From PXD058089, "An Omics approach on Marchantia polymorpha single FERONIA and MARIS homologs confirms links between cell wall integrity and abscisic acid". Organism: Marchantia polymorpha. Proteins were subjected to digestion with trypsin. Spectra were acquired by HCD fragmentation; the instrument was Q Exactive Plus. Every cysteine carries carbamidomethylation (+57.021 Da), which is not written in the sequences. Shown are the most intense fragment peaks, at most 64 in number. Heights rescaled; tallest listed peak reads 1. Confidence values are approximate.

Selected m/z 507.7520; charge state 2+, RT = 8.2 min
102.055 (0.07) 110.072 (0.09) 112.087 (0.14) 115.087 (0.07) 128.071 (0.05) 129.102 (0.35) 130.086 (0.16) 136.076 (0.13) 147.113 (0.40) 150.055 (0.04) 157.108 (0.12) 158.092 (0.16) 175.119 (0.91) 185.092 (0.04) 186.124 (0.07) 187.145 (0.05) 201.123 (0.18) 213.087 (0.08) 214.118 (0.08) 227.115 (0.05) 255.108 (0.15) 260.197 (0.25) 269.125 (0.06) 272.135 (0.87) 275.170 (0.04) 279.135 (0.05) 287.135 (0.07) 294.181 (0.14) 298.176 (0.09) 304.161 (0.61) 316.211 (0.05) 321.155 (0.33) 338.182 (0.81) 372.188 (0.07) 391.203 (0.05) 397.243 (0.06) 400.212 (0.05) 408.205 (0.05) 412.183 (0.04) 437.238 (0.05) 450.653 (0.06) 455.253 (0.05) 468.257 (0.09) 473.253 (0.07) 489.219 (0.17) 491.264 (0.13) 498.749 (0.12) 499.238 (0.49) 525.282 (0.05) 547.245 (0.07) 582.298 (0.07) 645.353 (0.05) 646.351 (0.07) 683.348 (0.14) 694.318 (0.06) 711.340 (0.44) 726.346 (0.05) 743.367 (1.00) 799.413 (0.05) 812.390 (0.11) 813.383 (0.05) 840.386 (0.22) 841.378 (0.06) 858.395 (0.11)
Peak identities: Imm-E = 102.055 | Imm-R-NH3 = 112.087 | y1-H2O = 157.108 | y1-NH3 = 158.092 | y1 = 175.119 | DP-CO internal = 185.092 | DP internal = 213.087 | VGG internal = 214.118 | b2-NH3 = 255.108 | b2 = 272.135 | y2-NH3 = 287.135 | y2 = 304.161 | y7 2+ = 372.188 | b8-NH3 2+ = 412.183 | b4 = 468.257 | parent-H2O 2+ = 498.749 | parent-NH3 2+ = 499.238 | b5 = 525.282 | y5 = 547.245 | b6 = 582.298 | a7 = 683.348 | b7-NH3 = 694.318 | b7 = 711.340 | y7-NH3 = 726.346 | y7 = 743.367 | a8 = 812.390 | b8 = 840.386 | y8 = 858.395
Rank 1: RDPVGGEER
Reliability: high
Precursor error: +0.4 ppm | Protein's organism: Marchantia polymorpha | Observed mass: 1013.489 Da | Order not fixed by the main ion series: P3-V4